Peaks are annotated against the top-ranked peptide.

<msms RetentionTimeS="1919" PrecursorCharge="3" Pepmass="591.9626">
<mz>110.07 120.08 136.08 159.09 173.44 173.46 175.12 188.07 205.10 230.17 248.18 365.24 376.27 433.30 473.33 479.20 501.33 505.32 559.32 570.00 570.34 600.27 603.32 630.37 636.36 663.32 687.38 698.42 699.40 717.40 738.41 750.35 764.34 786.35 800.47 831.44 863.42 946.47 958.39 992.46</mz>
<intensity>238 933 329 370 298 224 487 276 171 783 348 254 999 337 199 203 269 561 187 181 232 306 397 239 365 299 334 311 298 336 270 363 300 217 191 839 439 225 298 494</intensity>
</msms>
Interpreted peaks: y1+ = 175.12, y4+ = 600.27, y5+ = 786.35, y7+ = 958.39, b3+ = 501.33, b4+ = 630.37, b5+ = 717.40, b5-H2O+ = 699.40, a3+ = 473.33, imm(F) = 120.08, imm(Y) = 136.08, imm(W) = 159.09, intact tag = 230.17
Top hit: [+229.1629]-TVAESVGDWYFDR - high, 90%
Modifications: a TMT 6/10/11-plex tag on the N-terminus
Monoisotopic mass: 1772.8573 Da
Precursor mass error: +4.9 ppm
Bond coverage: 7 of 12
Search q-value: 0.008
Neutral mass: 1772.866 Da
Order not fixed by the main ion series: T1-A3, G7-D8, Y10-D12

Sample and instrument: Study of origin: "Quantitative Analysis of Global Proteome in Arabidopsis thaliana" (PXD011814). organism=Arabidopsis thaliana. Liquid nitrogen grinding, urea lysis, TCA precipitation, trypsin digestion, TMT 6-plex labelling, high pH RP-HPLC into 18 fractions, nanoLC-MS/MS on Q Exactive with EASY-nLC 1000. The sample: material: seedling. The peptides come from proteins digested with trypsin. Fragmentation by HCD; spectra measured on Q Exactive.